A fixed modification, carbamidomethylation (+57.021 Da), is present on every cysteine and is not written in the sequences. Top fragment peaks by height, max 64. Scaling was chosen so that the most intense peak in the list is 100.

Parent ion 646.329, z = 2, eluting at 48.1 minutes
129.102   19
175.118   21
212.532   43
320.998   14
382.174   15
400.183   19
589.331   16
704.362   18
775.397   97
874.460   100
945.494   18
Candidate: SGTTAVADVVTDR
Probability: 0.99
Theoretical neutral mass: 1290.6416 Da; Share of listed intensity explained: 76%; Backbone bonds with an ion: 6 of 12; Residues the ladder does not order: S1-T4, V9-D12
Fragment matches:
175.118,y1
400.183,b5-H2O
589.331,y5
704.362,y6
775.397,y7
874.460,y8
945.494,y9

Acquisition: The sample comes from Microbacterium sp. The sample: strain: Viu2A. Proteins were proteolysed with trypsin. Measurements were performed with Q Exactive HF as the instrument.